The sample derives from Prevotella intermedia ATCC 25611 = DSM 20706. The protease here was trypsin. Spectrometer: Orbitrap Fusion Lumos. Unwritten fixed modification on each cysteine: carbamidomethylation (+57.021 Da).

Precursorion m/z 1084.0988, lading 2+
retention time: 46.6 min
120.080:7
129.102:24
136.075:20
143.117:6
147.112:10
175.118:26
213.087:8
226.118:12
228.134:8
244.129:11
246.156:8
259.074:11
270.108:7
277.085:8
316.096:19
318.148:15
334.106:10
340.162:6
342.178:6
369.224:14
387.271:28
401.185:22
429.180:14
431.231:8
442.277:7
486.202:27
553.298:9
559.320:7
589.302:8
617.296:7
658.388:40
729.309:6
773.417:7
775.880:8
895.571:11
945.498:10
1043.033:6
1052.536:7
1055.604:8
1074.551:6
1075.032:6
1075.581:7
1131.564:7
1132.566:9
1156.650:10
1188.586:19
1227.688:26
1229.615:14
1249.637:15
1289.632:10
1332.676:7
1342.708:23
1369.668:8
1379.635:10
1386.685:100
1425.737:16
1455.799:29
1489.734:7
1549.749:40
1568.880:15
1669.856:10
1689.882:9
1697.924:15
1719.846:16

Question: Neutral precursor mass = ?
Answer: The m/z less the proton mass (1.00728), all multiplied by 2, is 2166.183 Da.

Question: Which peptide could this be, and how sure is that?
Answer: {"KNNIEIIDATCPVVLALQR": "99%"}

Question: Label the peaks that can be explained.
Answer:
175.118	y1
226.118	b2-NH3
340.162	b3-NH3
342.178	NNI internal
895.571	y8
1055.604	y9
1075.581	precursor-NH3++
1156.650	y10
1227.688	y11
1342.708	y12
1369.668	b12
1455.799	y13
1568.880	y14
1697.924	y15
Probable co-eluting peptide: EM(ox)GIGIYPTGGETADVGDLVR/2 at m/z 1083.52, with b2 277.085, b3 334.106, y3 387.271, y5 559.320, b6 617.296, y6 658.388, y7 773.417, y9 945.498, y11 1131.564, y12 1188.586, y13 1289.632, y14 1386.685, y15 1549.749, y17 1719.846